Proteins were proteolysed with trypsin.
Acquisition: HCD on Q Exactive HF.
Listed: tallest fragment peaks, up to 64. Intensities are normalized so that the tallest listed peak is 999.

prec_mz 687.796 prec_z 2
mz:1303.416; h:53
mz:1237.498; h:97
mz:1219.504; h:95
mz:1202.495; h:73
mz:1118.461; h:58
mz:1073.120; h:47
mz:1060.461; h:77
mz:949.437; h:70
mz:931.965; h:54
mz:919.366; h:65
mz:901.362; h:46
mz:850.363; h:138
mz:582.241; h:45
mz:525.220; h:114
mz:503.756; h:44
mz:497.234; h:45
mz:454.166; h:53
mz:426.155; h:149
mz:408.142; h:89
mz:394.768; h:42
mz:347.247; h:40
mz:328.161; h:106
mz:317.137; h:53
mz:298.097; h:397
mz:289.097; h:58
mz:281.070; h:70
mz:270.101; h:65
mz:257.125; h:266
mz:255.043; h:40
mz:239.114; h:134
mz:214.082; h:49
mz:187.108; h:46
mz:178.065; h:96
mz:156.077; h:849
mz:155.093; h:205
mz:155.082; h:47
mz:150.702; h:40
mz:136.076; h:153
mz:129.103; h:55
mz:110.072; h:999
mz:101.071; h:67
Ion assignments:
mz,ion
156.08,y1 +H
257.13,y2 +T
328.16,y3 +A
850.36,y8
949.44,y9 +V
298.10,b2 +HC[+57.0215]
426.16,b3 +Q
525.22,b4 +V
582.24,b5 +G
919.37,b8 +SSY
1118.46,b10 +QA
1219.50,b11 +T
239.11,y2-18
1060.46,y10-17
408.14,b3-18
901.36,b8-18
1202.50,b11-17
270.10,a2
289.10,int. C[+57.0215]Q
101.07,immonium Q
110.07,immonium H
136.08,immonium Y
Candidate: HC[+57.0215]QVGSSYQATH (firm)
Elemental formula: C56H83N19O20S
Theoretical neutral mass: 1373.5782 Da
Explained intensity: 78%
Bond coverage: 8 of 11
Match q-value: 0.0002
Measured neutral mass: 1373.577 Da
Specificity: one end was not made by the enzyme